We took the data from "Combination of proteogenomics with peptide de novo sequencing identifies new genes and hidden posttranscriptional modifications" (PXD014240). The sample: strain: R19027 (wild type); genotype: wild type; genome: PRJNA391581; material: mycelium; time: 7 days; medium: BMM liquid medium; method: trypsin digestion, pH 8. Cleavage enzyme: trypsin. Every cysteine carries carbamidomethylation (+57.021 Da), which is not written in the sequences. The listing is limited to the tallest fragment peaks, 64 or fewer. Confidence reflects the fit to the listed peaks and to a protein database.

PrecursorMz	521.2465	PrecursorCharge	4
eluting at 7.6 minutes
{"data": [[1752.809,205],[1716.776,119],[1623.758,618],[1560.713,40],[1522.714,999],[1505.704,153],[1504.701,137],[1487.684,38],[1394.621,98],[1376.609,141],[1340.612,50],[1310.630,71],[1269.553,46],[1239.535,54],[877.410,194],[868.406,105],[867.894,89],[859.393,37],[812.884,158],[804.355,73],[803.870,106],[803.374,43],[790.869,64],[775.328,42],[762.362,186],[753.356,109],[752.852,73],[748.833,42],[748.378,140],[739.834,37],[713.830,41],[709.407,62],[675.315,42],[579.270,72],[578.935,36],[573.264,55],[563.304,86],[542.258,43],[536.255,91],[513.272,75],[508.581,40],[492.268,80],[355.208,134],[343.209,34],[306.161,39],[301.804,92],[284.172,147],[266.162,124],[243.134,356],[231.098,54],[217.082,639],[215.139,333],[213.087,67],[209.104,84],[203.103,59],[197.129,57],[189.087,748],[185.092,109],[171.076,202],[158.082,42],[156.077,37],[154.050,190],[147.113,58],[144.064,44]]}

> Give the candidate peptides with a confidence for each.
  SEIETPDRYNEGQAHAHK (confident, 99%)

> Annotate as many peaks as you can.
147.11 → y1
185.09 → int PD-CO
189.09 → a2
203.10 → int ET-CO
209.10 → int AH
213.09 → int PD
215.14 → int EI-CO
217.08 → b2
231.10 → int ET
243.13 → int EI
266.16 → y2-H2O
284.17 → y2
355.21 → y3
492.27 → y4
563.30 → y5
748.38 → y7
752.85 → y13-H2O++
753.36 → y13-H2O++ isotope
803.37 → y14-H2O++
803.87 → y14-NH3++
867.89 → y15-H2O++
1310.63 → y11
1504.70 → y13-H2O
1505.70 → y13-H2O isotope
1522.71 → y13
1623.76 → y14
1752.81 → y15

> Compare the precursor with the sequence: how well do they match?
Computed m/z 521.2463, giving +0.3 ppm error.

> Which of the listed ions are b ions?
b2.

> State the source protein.
Uncharacterized protein (SMACR_05766, A0A8S8ZQQ4), residues 51 to 68.